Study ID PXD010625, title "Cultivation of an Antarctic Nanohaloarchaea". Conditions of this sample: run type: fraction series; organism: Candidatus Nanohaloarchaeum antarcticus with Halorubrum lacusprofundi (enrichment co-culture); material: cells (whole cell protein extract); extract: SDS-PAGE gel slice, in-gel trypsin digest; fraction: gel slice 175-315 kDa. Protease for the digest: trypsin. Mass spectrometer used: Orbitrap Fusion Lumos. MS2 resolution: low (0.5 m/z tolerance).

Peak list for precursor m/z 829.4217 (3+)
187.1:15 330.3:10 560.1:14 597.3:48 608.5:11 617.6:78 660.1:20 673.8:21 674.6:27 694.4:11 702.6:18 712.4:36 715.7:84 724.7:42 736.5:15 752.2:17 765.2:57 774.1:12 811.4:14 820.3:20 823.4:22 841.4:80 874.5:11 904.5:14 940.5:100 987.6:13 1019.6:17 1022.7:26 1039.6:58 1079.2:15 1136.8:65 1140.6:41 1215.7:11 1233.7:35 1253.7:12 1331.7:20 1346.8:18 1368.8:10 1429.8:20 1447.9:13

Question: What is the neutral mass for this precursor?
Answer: The value is 2485.243 Da, the product of (m/z − 1.00728) and 3.

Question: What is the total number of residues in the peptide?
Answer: 22 amino acid residues.

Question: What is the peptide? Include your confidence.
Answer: TIDLHRPAVDDLTVVEDGTTYR [almost certain, 99%]

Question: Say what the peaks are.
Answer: 187.1 is a2, 330.3 is b3, 560.1 is b10^2, 597.3 is y5, 608.5 is b11-H2O^2, 617.6 is b11^2, 673.8 is b12^2, 694.4 is y6-H2O, 712.4 is y6, 715.7 is b13-H2O^2, 724.7 is b13^2, 736.5 is b6, 765.2 is b14-H2O^2, 774.1 is b14^2, 823.4 is y7-H2O or b15^2, 841.4 is y7, 904.5 is b8, 940.5 is y8, 1022.7 is y18^2, 1039.6 is y9, 1079.2 is y19^2, 1136.8 is y20^2, 1140.6 is y10, 1215.7 is b11-H2O, 1233.7 is b11, 1253.7 is y11, 1346.8 is b12, 1368.8 is y12, 1429.8 is b13-H2O, 1447.9 is b13

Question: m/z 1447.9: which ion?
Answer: The m/z 1447.9 peak is b13, meaning the first 13 residues (TIDLHRPAVDDLT), charge 1+.

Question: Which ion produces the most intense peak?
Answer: At m/z 940.5 the ion is y8, which denotes the last 8 residues (VEDGTTYR), charge 1+.

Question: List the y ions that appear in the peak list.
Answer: y5, y6, y7, y8, y9, y10, y11, y12, y18, y19 and y20.

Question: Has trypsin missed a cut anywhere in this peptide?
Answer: There are none.